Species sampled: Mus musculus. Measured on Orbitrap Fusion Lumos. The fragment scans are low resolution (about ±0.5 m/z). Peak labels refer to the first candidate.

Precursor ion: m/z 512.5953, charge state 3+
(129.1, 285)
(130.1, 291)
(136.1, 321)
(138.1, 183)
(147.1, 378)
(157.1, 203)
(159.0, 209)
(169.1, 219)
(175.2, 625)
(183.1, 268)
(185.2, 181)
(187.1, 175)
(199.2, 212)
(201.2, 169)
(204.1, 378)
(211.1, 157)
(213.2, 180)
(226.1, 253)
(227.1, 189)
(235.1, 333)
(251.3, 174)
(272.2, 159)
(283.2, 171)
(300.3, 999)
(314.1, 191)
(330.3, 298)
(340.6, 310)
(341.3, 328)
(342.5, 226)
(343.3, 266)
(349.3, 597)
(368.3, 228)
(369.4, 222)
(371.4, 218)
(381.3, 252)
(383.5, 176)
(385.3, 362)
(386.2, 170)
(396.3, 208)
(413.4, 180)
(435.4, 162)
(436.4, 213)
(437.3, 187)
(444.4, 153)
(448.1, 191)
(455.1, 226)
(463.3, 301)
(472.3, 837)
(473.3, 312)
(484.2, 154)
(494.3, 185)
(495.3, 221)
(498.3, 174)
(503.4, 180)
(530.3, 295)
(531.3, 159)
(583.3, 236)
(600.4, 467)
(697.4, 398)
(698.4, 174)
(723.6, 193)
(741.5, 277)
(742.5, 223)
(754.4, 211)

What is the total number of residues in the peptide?
It contains 14 residues.

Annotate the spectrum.
| m/z | ion |
|---|---|
| 175.2 | y(1) |
| 385.3 | y(3) |
| 472.3 | y(4) |
| 600.4 | y(5) |
| 697.4 | y(6) |
| 349.3 | y(6)^2+ |
| 754.4 | y(7) |
| 235.1 | b(2) |
| 157.1 | y(1)-H2O |
| 368.3 | y(3)-NH3 |
| 530.3 | b(5)-H3PO4 |
| 741.5 | b(8)-H3PO4 |
| 371.4 | b(8)-H3PO4^2+ |
| 473.3 | y(4) isotope |
| 698.4 | y(6) isotope |

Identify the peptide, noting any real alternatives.
HPLLS(+79.97)PGGPQSPLR
Match confidence: almost certain

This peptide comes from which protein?
Calmodulin-regulated spectrin-associated protein 3 (Camsap3, Q80VC9), residues 358 to 371.

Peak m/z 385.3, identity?
What appears at m/z 385.3 is y(3), namely the last 3 residues (PLR), charge 1+.

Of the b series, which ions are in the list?
b2.